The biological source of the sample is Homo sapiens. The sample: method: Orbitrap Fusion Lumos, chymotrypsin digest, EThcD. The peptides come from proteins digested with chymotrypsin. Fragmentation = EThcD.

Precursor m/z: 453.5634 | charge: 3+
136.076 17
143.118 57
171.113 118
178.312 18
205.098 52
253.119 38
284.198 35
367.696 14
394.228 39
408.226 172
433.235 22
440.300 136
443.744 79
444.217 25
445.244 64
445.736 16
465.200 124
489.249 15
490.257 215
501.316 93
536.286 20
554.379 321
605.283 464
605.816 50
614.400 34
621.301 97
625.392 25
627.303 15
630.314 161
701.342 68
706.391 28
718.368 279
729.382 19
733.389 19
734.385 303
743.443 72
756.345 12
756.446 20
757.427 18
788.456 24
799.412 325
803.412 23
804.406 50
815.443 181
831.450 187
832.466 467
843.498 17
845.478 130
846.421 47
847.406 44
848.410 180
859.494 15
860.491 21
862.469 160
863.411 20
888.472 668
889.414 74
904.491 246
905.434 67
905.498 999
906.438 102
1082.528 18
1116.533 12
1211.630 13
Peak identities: 630.314 y10 2+ | 627.303 z5 | 756.345 z6 +E | 408.226 c3 +VQY | 733.389 c6 +PVE | 1082.528 c9 +HPD | 605.816 c10 2+ +K | 621.301 y10-H2O 2+ | 1116.533 z9+H | 136.076 imm Y
Candidate: VQYPVEHPDKF (very likely)
Modified residues: none
Theoretical neutral mass: 1357.6667 Da
Intensity explained: 8%
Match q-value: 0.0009
Source protein: Transitional endoplasmic reticulum ATPase (VCP, P55072)